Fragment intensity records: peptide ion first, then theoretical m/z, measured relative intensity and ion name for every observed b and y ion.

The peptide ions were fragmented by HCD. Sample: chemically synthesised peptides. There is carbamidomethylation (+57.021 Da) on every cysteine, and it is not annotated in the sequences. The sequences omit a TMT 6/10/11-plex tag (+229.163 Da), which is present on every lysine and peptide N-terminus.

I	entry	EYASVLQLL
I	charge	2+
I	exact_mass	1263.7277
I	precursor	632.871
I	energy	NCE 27
mass/charge	norm. int. [%]	annotation
132.102	4	y1
245.186	33	y2
373.245	7	y3
486.329	1	y4
593.313	6	b3
680.345	17	b4
779.414	100	b5
892.498	47	b6
1020.556	61	b7
1133.640	2	b8

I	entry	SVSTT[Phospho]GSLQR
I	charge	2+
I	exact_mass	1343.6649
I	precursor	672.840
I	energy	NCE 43
mass/charge	norm. int. [%]	annotation
175.119	100	y1
303.178	11	y2
317.202	61	b1
416.271	47	b2
503.303	39	b3
560.315	40	y5
604.350	9	b4

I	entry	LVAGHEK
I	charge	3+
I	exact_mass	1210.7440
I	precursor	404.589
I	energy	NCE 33
mass/charge	norm. int. [%]	annotation
321.692	42	y3^2+
343.254	17	b1
350.203	11	y4^2+
354.224	22	b5^2+
376.276	52	y1
385.722	5	y5^2+
418.745	8	b6^2+
435.256	4	y6^2+
442.323	23	b2
505.318	91	y2
513.360	27	b3
570.381	100	b4
642.377	5	y3
699.399	3	y4
707.440	3	b5
770.436	2	y5

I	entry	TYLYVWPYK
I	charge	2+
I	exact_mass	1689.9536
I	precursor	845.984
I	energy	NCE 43
mass/charge	norm. int. [%]	annotation
331.218	55	b1
376.276	54	y1
494.281	80	b2
539.339	17	y2
607.365	95	b3
636.392	100	y3
770.429	81	b4
822.471	26	y4
869.497	31	b5
921.540	4	y5
1055.576	3	b6
1084.603	2	y6

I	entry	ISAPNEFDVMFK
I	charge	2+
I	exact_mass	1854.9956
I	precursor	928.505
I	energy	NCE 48
mass/charge	norm. int. [%]	annotation
343.254	77	b1
376.276	31	y1
430.286	100	b2
501.323	39	b3
523.344	22	y2
598.376	1	b4
654.385	13	y3
712.419	8	b5
753.453	8	y4
841.462	6	b6
868.480	2	y5
988.530	1	b7
1015.548	1	y6
1103.557	9	b8

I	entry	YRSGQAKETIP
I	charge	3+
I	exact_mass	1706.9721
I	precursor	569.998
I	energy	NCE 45
mass/charge	norm. int. [%]	annotation
116.071	100	y1
229.155	7	y2
275.171	16	b2^2+
318.687	3	b3^2+
347.198	7	b4^2+
393.234	12	b1
411.227	9	b5^2+
446.746	4	b6^2+
508.303	7	y7^2+
549.335	8	b2
625.375	13	b7^2+
689.896	27	b8^2+
693.388	14	b4
740.420	11	b9^2+
821.447	4	b5
892.484	18	b6

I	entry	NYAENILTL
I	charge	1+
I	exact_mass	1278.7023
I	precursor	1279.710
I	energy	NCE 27
mass/charge	norm. int. [%]	annotation
344.213	9	b1
507.276	16	b2
578.314	20	b3
707.356	36	b4
821.399	56	b5
934.483	100	b6
1047.567	89	b7
1148.615	48	b8

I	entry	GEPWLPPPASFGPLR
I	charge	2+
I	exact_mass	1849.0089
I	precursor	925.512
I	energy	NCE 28
mass/charge	norm. int. [%]	annotation
175.119	4	y1
287.192	8	b1
416.234	100	b2
513.287	4	b3
519.790	4	y10^2+
699.366	33	b4
812.450	96	b5
909.503	4	b6
941.520	12	y9
1038.573	79	y10
1151.657	4	y11
1434.789	12	y13